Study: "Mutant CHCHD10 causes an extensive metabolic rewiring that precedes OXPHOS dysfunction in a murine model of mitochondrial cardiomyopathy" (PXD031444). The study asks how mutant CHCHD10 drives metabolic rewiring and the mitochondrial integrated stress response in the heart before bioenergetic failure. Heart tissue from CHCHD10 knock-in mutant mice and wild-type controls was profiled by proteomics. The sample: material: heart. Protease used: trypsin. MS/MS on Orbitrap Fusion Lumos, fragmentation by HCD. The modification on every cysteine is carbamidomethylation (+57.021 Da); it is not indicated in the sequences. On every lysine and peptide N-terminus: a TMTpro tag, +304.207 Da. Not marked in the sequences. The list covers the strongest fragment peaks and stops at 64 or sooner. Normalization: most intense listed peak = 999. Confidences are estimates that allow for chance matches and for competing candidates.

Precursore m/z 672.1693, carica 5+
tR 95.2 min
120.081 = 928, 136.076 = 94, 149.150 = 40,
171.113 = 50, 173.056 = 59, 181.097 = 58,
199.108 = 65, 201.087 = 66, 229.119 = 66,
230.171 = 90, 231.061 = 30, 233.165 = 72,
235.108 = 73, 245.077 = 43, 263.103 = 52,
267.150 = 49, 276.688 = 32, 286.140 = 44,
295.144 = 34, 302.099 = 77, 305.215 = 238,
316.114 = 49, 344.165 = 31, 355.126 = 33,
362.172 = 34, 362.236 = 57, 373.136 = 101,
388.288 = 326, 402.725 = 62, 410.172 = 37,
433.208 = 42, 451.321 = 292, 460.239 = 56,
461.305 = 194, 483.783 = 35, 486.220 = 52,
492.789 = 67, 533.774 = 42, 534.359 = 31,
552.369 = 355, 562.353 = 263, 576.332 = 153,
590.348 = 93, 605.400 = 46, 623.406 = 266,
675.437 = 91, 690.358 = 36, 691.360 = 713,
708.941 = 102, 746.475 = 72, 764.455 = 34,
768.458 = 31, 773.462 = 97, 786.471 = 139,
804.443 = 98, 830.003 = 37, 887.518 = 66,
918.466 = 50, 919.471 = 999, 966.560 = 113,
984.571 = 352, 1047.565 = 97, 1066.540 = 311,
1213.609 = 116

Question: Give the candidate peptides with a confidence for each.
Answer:
1) GVDDLDFFIGDEAIEKPTYATK | confident

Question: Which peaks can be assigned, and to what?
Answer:
120.08,immonium F
136.08,immonium Y
171.11,IG internal
173.06,GD internal
181.10,PT-H2O internal
199.11,PT internal
201.09,EA internal
229.12,DL internal
231.06,DD internal
235.11,YA internal
245.08,DE internal
263.10,DF internal
267.15,FF-CO internal
276.69,y(2)++
286.14,IGD internal
295.14,FF internal
302.10,GDE internal
305.22,tag ion
316.11,DEA internal
362.17,PTY internal
362.24,b(1)
373.14,GDEA internal
410.17,DFF internal
433.21,FIGD internal
451.32,y(1)
461.31,b(2)
483.78,y(6)-H2O++
492.79,y(6)++
534.36,y(2)-H2O
552.37,y(2)
562.35,EK internal
576.33,b(3)
605.40,y(3)-H2O
623.41,y(3)
675.44,IEK internal
691.36,b(4)
708.94,y(7)++
746.48,AIEK internal
764.46,y(8)-H2O++
768.46,y(4)-H2O
773.46,y(8)++
786.47,y(4)
804.44,b(5)
830.00,y(9)++
887.52,y(5)
919.47,b(6)
966.56,y(6)-H2O
984.57,y(6)
1066.54,b(7)
1213.61,b(8)

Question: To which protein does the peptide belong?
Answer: Actin-related protein 3 (Actr3, Q99JY9), residues 54 to 75.